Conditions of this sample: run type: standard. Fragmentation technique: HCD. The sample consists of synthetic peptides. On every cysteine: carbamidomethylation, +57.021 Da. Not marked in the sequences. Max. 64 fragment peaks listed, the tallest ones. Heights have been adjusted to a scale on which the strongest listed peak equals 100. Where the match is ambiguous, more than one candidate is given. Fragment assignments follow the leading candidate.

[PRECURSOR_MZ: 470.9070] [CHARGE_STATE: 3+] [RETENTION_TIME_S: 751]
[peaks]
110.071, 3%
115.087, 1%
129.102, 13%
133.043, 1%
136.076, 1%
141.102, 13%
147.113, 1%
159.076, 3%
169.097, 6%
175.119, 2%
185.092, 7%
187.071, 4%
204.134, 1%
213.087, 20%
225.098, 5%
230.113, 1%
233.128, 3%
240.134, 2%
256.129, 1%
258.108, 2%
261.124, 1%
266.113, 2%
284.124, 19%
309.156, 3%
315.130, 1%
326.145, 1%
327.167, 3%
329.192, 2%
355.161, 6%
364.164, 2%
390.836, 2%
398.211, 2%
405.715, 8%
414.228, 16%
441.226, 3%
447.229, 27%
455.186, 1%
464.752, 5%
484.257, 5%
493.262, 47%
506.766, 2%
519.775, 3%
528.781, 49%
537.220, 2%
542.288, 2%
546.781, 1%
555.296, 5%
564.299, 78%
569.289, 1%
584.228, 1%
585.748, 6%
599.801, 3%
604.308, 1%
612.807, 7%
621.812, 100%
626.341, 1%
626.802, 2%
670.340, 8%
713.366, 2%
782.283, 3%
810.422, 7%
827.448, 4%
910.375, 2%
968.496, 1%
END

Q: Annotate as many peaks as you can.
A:
a2: 141.102
internal GT: 159.076
b2: 169.097
y1: 175.119
internal PS: 185.092
internal DA: 187.071
internal PD: 213.087
internal AGT: 230.113
a3: 256.129
internal DAA: 258.108
b3-H2O: 266.113
b3: 284.124
internal DAAG: 315.130
a4: 327.167
y3: 329.192
b4: 355.161
y8-NH3(2+): 405.715
y8(2+): 414.228
y14(3+): 447.229
y9(2+): 464.752
y10-H2O(2+): 484.257
y10(2+): 493.262
y11-H2O(2+): 519.775
y11(2+): 528.781
y5-NH3: 555.296
y12(2+): 564.299
y13-H2O(2+): 612.807
y13(2+): 621.812
y6-NH3: 626.341
y14(2+): 670.340
y7-NH3: 713.366
y8-NH3: 810.422
y8: 827.448
y10-NH3: 968.496

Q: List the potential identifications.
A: APDAAGTPSASRGPR, almost certain